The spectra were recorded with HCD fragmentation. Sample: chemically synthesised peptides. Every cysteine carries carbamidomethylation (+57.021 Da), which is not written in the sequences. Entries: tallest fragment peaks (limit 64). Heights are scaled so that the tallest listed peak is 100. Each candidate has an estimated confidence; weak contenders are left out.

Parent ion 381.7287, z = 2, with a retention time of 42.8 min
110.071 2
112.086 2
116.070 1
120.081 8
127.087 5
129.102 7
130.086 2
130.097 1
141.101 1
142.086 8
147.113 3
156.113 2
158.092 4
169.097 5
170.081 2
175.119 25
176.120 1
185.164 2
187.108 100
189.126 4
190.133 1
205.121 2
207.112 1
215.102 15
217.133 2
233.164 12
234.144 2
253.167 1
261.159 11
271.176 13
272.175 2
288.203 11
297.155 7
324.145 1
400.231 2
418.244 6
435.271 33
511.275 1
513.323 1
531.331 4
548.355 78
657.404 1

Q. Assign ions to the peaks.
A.
  112.086 immonium R-NH3
  120.081 immonium F
  158.092 y1-NH3
  175.119 y1
  187.108 a2
  215.102 b2
  233.164 int(LF-CO)
  261.159 int(LF)
  271.176 y2-NH3
  288.203 y2
  418.244 y3-NH3
  435.271 y3
  531.331 y4-NH3
  548.355 y4

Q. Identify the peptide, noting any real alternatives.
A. DVLFLR
Est. probability: 90%
Alternatives: none close

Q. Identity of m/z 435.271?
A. The peak at m/z 435.271 is y3: the last 3 residues (FLR), charge 1+.

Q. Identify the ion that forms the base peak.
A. The peak at m/z 187.108 is a2: the first 2 residues (DV), charge 1+, minus CO.